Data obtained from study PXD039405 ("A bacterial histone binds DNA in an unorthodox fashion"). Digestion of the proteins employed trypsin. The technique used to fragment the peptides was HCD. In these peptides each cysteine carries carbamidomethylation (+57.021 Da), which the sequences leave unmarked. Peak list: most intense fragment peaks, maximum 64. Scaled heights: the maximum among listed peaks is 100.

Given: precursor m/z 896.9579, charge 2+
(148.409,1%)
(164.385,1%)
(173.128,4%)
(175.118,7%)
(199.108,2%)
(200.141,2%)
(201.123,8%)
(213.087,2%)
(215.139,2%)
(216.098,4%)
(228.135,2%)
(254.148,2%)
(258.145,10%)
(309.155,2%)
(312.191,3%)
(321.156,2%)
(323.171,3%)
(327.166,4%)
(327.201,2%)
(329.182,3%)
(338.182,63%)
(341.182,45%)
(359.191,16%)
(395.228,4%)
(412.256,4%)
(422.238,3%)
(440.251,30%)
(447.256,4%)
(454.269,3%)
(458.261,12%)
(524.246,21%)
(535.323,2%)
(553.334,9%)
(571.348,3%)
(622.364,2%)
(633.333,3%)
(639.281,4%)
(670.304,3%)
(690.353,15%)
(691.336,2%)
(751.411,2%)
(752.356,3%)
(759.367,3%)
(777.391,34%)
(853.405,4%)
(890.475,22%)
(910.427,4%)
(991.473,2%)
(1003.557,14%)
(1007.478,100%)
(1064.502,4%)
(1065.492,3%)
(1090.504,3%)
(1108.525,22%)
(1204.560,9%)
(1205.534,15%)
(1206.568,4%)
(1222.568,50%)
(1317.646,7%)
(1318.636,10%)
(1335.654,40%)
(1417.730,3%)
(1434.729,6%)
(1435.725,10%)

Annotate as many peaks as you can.
175.118 -> y1 +R | 338.182 -> y2 +Y | 524.246 -> y4 +AD | 752.356 -> y6 +ID | 853.405 -> y7 +T | 910.427 -> y8 +G | 1007.478 -> y9 +P | 1108.525 -> y10 +T | 1222.568 -> y11 +N | 1335.654 -> y12 +L | 1434.729 -> y13 +V | 258.145 -> b3 +SGL | 359.191 -> b4 +T | 458.261 -> b5 +V | 571.348 -> b6 +L | 321.156 -> y2-NH3 | 1204.560 -> y11-H2O | 1205.534 -> y11-NH3 | 1317.646 -> y12-H2O | 1318.636 -> y12-NH3 | 341.182 -> b4-H2O | 440.251 -> b5-H2O | 553.334 -> b6-H2O | 173.128 -> TV-CO internal | 199.108 -> TP internal | 200.141 -> LN-CO internal | 201.123 -> TV internal | 215.139 -> LT internal | 216.098 -> NT internal | 228.135 -> LN internal | 327.201 -> VLN internal | 329.182 -> LNT internal | 1435.725 -> y13 isotope

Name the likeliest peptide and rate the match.
SGLTVLNTPGTIDADYR
Chance of being right: 0.99

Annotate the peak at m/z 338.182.
m/z 338.182 is y2: the last 2 residues (YR), charge 1+.

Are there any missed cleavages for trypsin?
None present.

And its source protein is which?
Deoxyuridine 5'-triphosphate nucleotidohydrolase (dut, P61906, Bdellovibrio bacteriovorus), residues 75 to 91.